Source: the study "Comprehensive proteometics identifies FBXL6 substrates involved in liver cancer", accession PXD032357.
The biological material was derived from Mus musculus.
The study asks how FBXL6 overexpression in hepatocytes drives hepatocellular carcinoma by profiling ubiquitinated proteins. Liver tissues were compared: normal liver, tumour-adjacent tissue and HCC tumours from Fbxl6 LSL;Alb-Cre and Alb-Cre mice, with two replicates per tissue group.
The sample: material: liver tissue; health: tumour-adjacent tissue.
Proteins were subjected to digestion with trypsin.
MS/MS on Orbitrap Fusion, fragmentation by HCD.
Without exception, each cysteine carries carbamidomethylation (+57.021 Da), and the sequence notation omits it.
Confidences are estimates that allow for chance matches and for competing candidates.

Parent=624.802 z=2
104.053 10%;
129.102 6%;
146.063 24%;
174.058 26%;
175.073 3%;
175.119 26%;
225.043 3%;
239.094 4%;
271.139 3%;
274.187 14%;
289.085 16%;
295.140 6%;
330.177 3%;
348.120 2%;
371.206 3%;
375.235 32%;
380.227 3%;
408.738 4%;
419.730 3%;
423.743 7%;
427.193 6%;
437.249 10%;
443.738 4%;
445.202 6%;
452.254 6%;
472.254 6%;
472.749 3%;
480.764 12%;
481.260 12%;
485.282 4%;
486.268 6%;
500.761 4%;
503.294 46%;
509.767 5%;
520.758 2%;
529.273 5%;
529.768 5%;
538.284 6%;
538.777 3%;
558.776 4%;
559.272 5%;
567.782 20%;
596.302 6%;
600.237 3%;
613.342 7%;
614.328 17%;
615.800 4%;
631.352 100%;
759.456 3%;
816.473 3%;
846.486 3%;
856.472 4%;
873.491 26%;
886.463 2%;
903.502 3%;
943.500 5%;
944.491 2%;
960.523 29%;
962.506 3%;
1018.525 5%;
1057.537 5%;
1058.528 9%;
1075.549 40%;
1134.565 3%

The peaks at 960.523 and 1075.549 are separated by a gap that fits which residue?
Between the peaks lies a gap of 115.026, matching aspartate (D), for which the residue mass is 115.027.

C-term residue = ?
That is arginine (R).

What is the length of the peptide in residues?
The peptide has 9 residues.

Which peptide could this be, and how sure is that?
1. [+42.0106]-MDSK[+114.0429]QQTVR, high, 99%

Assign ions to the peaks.
y1 = 175.119, y2 = 274.187, y3 = 375.235, y4 = 503.294, y5 = 631.352, y6 = 873.491, y6++ = 437.249, y7 = 960.523, y7++ = 480.764, y8 = 1075.549, b1 = 174.058, b2 = 289.085, y4-H2O = 485.282, y4-NH3 = 486.268, y5-H2O = 613.342, y5-NH3 = 614.328, y7-NH3 = 943.500, y7-NH3++ = 472.254, y8-H2O = 1057.537, y8-NH3 = 1058.528, y8-H2O++ = 529.273, y8-NH3++ = 529.768, a1 = 146.063, a3 = 348.120, precursor-H2O++ = 615.800, internal-SK[+114.0429] = 330.177, internal-K[+114.0429]Q = 371.206, internal-DSK[+114.0429]-H2O = 427.193, internal-DSK[+114.0429] = 445.202, Imm-M = 104.053

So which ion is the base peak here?
That peak, m/z 631.352, is y5: the last 5 residues (QQTVR), charge 1+.

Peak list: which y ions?
y1, y2, y3, y4, y5, y6, y7 and y8.